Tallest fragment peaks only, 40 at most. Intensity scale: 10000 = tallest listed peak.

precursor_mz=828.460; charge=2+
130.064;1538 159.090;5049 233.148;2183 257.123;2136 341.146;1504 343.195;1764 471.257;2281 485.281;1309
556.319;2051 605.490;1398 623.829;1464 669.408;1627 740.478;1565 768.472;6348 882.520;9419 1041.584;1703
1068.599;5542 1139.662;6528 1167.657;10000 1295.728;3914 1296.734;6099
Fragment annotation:
1167.66 → b10
882.52 → b8
1139.66 → a10
768.47 → b7
1296.73 → b11 13C
1068.60 → b9
159.09 → Imm-W
1295.73 → b11
471.26 → y4-H2O
233.15 → y2
257.12 → internal QQ
556.32 → b5
343.20 → y3-H2O
669.41 → b6
740.48 → a7
485.28 → b4
Possible sequences:
1) [Carbamidomethyl]-ARVTALVNWVQQTL (70%)
Measured neutral mass: 1654.905 Da

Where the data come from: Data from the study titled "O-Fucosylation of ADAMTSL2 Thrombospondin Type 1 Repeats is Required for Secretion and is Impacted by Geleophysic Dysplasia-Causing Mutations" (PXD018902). The sample comes from Mus musculus. Experimental condition: strain: HEK293T (expression host); material: purified recombinant ADAMTSL2-Myc-6xHis protein. The digesting enzyme was chymotrypsin. Setup: Q Exactive, HCD.